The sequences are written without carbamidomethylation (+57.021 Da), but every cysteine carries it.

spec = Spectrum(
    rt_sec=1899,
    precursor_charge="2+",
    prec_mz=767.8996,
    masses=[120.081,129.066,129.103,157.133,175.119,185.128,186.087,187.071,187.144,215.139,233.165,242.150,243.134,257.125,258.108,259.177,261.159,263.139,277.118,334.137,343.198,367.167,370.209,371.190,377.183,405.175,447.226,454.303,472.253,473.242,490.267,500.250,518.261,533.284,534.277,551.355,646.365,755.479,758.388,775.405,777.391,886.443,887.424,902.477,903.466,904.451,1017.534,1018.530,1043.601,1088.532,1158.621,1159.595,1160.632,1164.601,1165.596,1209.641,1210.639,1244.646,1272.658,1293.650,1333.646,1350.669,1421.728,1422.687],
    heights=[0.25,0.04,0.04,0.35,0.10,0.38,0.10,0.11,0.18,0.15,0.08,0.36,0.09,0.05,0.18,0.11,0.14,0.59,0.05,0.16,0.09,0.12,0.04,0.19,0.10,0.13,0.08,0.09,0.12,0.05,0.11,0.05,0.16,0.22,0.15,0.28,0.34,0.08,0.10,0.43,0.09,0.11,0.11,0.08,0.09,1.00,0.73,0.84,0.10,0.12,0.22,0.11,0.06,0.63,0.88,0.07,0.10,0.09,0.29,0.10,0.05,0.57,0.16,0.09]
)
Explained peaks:
- 263.139: y2 +PF
- 377.183: y3 +N
- 533.284: y4 +R
- 646.365: y5 +L
- 775.405: y6 +E
- 904.451: y7 +E
- 1017.534: y8 +L
- 1164.601: y9 +F
- 1293.650: y10 +Q[+0.9840]
- 1350.669: y11 +G
- 185.128: b2 +LA
- 242.150: b3 +G
- 371.190: b4 +Q[+0.9840]
- 518.261: b5 +F
- 1158.621: b10
- 1272.658: b11 +N
- 758.388: y6-NH3
- 886.443: y7-H2O
- 887.424: y7-NH3
- 1333.646: y11-NH3
- 500.250: b5-H2O
- 157.133: a2
- 343.198: a4
- 490.267: a5
- 129.066: int. AG
- 187.071: int. GQ[+0.9840]
- 215.139: int. LE-CO
- 233.165: int. FL-CO
- 243.134: int. LE
- 258.108: int. AGQ[+0.9840]
- 261.159: int. FL
- 277.118: int. Q[+0.9840]F
- 334.137: int. GQ[+0.9840]F
- 405.175: int. AGQ[+0.9840]F
- 447.226: int. GQ[+0.9840]FL
- 120.081: F immonium
- 1018.530: y8 isotope
- 1165.596: y9 isotope
Hits: {"LAGQ[+0.9840]FLEELRNPF": 0.99}
Theoretical neutral mass: 1533.7827 Da | Explained intensity: 80% | Bond coverage: 10 of 12 | Protein match: Myelin-oligodendrocyte glycoprotein (MOG, Q16653) | Order taken from the database: L1-A2, P12-F13

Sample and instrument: The sample was sourced from Homo sapiens. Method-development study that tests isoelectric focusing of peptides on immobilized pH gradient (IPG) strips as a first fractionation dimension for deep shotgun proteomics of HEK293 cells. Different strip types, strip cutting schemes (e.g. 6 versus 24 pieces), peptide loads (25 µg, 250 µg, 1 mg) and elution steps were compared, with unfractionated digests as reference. Sample details: run type: fraction series; strain: HEK293; material: cells; fraction: 09. Dissociation method: HCD.